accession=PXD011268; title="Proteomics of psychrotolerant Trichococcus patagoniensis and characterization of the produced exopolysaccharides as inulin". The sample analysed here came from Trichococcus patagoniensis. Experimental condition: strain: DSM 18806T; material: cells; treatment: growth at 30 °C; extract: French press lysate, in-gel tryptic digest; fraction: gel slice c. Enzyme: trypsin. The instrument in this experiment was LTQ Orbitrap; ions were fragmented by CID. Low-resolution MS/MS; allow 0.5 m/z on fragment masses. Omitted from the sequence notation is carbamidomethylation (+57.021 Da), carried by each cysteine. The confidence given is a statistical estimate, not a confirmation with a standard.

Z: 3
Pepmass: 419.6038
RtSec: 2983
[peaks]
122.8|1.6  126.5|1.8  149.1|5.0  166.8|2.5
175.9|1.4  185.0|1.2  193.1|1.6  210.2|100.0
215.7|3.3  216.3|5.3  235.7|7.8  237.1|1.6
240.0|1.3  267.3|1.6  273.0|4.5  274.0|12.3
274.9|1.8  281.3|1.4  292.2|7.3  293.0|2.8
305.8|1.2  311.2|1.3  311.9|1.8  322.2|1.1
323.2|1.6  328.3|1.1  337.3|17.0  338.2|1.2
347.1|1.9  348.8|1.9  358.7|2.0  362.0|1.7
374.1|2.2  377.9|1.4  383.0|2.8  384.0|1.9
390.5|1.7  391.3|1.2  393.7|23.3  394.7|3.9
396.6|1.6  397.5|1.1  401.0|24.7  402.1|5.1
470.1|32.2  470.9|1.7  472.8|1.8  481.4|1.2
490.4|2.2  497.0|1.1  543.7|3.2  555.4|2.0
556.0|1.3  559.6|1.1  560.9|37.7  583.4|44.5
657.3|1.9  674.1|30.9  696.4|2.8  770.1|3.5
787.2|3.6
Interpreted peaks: 583.4 [y5] | 560.9 [b5] | 470.1 [y4] | 674.1 [b6] | 337.3 [b6(2+)] | 235.7 [y4(2+)] | 292.2 [y5(2+)] | 787.2 [b7] | 696.4 [y6]
Interpretation: IYVNALLPLIK [90%]
Mods: none
Molecular formula: C62H105N13O14
Precursor error: -0.7 ppm
Cleavages seen: 3 of 10
Protein match: Phosphoribosylformylglycinamidine cyclo-ligase (purM, A0A2T5IIF6)
Position in protein: 228-238
Precursor neutral mass: 1255.790 Da
Residues whose order the peaks leave open: I1-A5, P8-K11